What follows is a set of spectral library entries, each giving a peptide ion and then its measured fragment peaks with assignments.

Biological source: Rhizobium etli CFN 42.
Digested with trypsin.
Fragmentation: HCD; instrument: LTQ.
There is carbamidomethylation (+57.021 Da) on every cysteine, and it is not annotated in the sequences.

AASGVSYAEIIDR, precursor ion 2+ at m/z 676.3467
110.072 : 31, 120.081 : 37, 129.111 : 92, 136.076 : 12 <imm. Y>, 175.119 : 64 <y1>, 178.266 : 24, 183.150 : 13, 200.140 : 13, 211.145 : 16, 217.098 : 12
234.124 : 66, 262.119 : 21, 269.125 : 12 <b4-H2O>, 287.136 : 11 <b4>, 290.146 : 14 <y2>, 304.162 : 35, 311.191 : 13, 358.209 : 12, 400.220 : 20, 404.278 : 14
405.211 : 28, 424.207 : 14, 448.235 : 17, 453.721 : 14, 462.232 : 79, 504.777 : 23, 515.256 : 14, 518.775 : 21, 547.324 : 11, 560.293 : 12
574.772 : 31, 607.308 : 12, 645.361 : 11 <y5>, 667.832 : 17 <precursor-NH3++>, 678.322 : 16, 679.306 : 17, 708.353 : 23, 716.395 : 29 <y6>, 733.384 : 15, 737.452 : 12
782.919 : 18, 792.393 : 13, 824.373 : 33, 850.448 : 22, 850.535 : 14, 879.458 : 25 <y7>, 882.447 : 33, 882.963 : 28, 883.478 : 16, 888.459 : 75
889.448 : 98, 923.460 : 13, 949.599 : 14, 966.491 : 100 <y8>, 989.506 : 12, 990.496 : 17, 992.435 : 16, 1024.490 : 12, 1119.580 : 11, 1122.579 : 14 <y10>
1124.565 : 23, 1125.548 : 50, 1209.615 : 15 <y11>, 1238.651 : 14
Confidence: 99%

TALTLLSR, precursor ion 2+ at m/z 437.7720
110.072 : 3, 120.081 : 5, 128.104 : 2, 129.111 : 73, 142.109 : 2, 145.098 : 20 <a2>, 157.134 : 2, 158.093 : 2 <y1-NH3>, 167.082 : 2, 173.093 : 15 <b2>
175.120 : 18 <y1>, 178.261 : 5, 183.150 : 8, 186.132 : 3, 187.145 : 2, 195.077 : 3, 203.118 : 2, 203.159 : 3, 211.145 : 4, 214.087 : 2
214.127 : 6, 215.140 : 4, 231.154 : 16, 233.165 : 2, 246.157 : 3, 259.075 : 3, 262.152 : 4 <y2>, 271.178 : 3, 286.177 : 3 <b3>, 288.176 : 2
288.204 : 6, 323.209 : 9, 342.724 : 2 <y6-H2O++>, 346.108 : 2, 358.213 : 7 <y3-NH3>, 375.236 : 7 <y3>, 382.210 : 2, 397.749 : 8, 401.288 : 7, 418.246 : 4
429.748 : 8, 435.273 : 12, 451.268 : 2, 471.297 : 2 <y4-NH3>, 488.321 : 12 <y4>, 514.373 : 2, 534.306 : 2, 548.357 : 7, 573.247 : 2, 582.309 : 3
586.374 : 2, 587.373 : 3, 589.368 : 28 <y5>, 601.404 : 11, 628.383 : 4, 643.389 : 4, 644.393 : 13, 645.410 : 100, 665.346 : 2, 684.443 : 4 <y6-H2O>
700.412 : 7, 701.415 : 26, 702.458 : 24 <y6>, 773.488 : 3 <y7>
Confidence: 99%

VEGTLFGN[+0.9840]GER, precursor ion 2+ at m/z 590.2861
110.072 : 10, 120.081 : 70 <imm. F>, 129.111 : 21, 136.076 : 11, 169.134 : 7, 175.119 : 34 <y1>, 177.103 : 13, 178.263 : 31, 185.165 : 13, 197.129 : 6
199.181 : 9, 201.124 : 48 <a2>, 205.098 : 35, 229.119 : 37 <b2>, 248.125 : 9, 254.150 : 7, 262.122 : 19, 286.139 : 7 <b3>, 292.130 : 11, 297.641 : 7
303.177 : 6, 322.188 : 8, 355.155 : 50, 361.184 : 19 <y3>, 369.177 : 7 <b4-H2O>, 388.231 : 12, 389.146 : 11, 404.226 : 17, 407.157 : 18, 412.189 : 18
446.208 : 36, 468.731 : 9, 475.264 : 30, 492.246 : 11, 527.741 : 9, 533.233 : 34 <y5>, 546.301 : 66, 551.295 : 24, 581.779 : 8 <precursor-NH3++>, 581.860 : 11
650.365 : 15, 652.306 : 9, 661.328 : 100, 680.301 : 56 <y6>, 709.304 : 7, 723.337 : 8, 774.412 : 48, 793.385 : 29 <y7>, 813.429 : 9, 889.440 : 35
891.408 : 8, 894.432 : 9 <y8>, 910.552 : 8, 933.442 : 6 <y9-H2O>, 936.460 : 8, 945.489 : 16, 951.456 : 91 <y9>, 967.414 : 22, 976.472 : 48, 982.597 : 11
1015.484 : 8, 1033.494 : 63, 1062.489 : 6 <y10-H2O>, 1080.496 : 21 <y10>
Confidence: 98%